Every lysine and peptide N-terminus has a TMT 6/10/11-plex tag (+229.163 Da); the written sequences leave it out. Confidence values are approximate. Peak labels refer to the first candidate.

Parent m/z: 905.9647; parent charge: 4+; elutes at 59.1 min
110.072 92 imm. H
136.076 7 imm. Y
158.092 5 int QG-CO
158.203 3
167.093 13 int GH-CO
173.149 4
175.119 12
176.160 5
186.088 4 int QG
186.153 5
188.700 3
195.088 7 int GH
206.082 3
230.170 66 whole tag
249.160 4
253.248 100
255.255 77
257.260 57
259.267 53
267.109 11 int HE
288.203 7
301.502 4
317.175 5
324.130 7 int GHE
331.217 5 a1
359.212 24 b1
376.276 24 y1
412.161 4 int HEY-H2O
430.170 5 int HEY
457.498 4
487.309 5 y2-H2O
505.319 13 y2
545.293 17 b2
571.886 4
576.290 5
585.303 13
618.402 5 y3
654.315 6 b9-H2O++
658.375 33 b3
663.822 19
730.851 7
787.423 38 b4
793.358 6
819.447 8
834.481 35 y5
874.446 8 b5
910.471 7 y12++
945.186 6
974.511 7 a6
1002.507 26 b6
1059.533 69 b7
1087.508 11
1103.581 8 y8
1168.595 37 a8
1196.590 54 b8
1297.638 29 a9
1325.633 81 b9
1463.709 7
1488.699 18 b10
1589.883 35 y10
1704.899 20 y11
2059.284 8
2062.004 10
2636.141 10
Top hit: EWLESQGHEYIVTDDKEGPN(deam)SELEK
Est. probability: 0.95
Elemental formula: C151[13C]12H249N34[15N]3O55
Monoisotopic mass: 3619.8138 Da
Precursor mass error: +4.4 ppm
Matched intensity: 64%
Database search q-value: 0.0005
Source protein: Formate dehydrogenase, mitochondrial (KIW84_011478, A0A9D5BF11)
Observed mass: 3619.830 Da

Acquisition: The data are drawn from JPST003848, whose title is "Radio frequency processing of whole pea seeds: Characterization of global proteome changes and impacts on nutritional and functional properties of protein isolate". Organism(s): Lathyrus oleraceus subsp. oleraceus. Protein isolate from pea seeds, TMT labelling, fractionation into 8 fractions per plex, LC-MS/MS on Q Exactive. Experimental condition: material: seed protein isolate. For digestion, trypsin was used. Spectra from Q Exactive.